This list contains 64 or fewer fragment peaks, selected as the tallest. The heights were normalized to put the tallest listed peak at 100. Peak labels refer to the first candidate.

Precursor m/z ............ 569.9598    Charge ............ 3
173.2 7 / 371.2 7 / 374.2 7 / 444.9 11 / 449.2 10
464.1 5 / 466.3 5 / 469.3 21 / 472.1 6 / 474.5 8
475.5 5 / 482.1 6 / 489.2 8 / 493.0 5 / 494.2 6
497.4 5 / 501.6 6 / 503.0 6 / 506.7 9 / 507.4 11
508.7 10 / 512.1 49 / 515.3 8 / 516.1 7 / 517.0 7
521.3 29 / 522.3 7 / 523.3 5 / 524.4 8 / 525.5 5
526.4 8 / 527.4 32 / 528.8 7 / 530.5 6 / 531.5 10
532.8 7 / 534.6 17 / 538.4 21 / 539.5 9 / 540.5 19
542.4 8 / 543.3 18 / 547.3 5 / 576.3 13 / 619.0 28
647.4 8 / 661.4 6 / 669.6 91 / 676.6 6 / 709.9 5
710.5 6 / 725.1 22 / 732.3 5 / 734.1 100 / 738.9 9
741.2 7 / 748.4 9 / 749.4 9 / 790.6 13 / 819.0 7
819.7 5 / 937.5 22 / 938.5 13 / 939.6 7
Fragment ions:
- 734.1: y13++
- 669.6: y12++
- 512.1: y9++
- 527.4: y14+++
- 619.0: y11++
- 725.1: y13-H2O++
- 543.3: a6
- 576.3: y5
- 790.6: y14++
- 531.5: b10++
- 748.4: y7
- 647.4: y6
- 489.2: y4
- 819.0: y15++
- 371.2: b4
- 374.2: y3
Candidates:
* AGLETVNFKTASDQAR | 99%
Modified residues: none | Elemental formula: C72H118N22O26 | Precursor mass error: -0.7 ppm | Stretches of unproven order: V6-N7, F8-K9, Q14-R16

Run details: The sample analysed here came from Gallus gallus. Conditions of this sample: strain: Lohmann Tradition laying hens; material: egg vitelline membrane; time: 28 days storage; treatment: storage at 20 °C. The digesting enzyme was trypsin. Analysis was carried out on LTQ Orbitrap Velos. Fragment tolerance: 0.5 m/z.